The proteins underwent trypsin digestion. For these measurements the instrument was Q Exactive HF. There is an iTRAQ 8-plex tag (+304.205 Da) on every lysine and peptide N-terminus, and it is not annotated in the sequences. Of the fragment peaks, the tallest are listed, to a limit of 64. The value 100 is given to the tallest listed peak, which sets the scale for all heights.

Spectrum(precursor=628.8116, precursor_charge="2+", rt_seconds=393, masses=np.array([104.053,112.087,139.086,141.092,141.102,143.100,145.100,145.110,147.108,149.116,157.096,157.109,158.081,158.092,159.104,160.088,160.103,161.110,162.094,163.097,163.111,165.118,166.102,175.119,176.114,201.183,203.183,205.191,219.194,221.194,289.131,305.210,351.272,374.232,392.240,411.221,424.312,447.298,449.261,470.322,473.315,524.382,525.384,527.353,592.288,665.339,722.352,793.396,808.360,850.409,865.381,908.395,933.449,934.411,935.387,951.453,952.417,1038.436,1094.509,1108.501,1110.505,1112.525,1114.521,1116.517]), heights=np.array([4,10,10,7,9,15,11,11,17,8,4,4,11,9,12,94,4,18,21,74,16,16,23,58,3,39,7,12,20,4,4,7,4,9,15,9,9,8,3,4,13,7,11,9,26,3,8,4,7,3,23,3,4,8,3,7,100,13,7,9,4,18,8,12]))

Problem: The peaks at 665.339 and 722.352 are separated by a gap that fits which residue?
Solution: Observed 57.013, residue mass 57.021, matched to glycine (G).

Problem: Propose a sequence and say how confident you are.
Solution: SGSEGAGTMR (0.99)

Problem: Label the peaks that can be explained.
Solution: 104.053 (M immonium) | 112.087 (R-NH3 immonium) | 157.109 (y1-H2O) | 158.092 (y1-NH3) | 175.119 (y1) | 289.131 (y2-NH3) | 305.210 (cleaved tag) | 392.240 (b1) | 449.261 (b2) | 592.288 (y6) | 665.339 (b4) | 722.352 (b5) | 793.396 (b6) | 808.360 (y8) | 850.409 (b7) | 865.381 (y9) | 933.449 (b8-H2O) | 951.453 (b8)

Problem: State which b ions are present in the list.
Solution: b1, b2, b4, b5, b6, b7 and b8.

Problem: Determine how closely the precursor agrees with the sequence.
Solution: Calculated m/z: 628.8140; error: -3.7 ppm.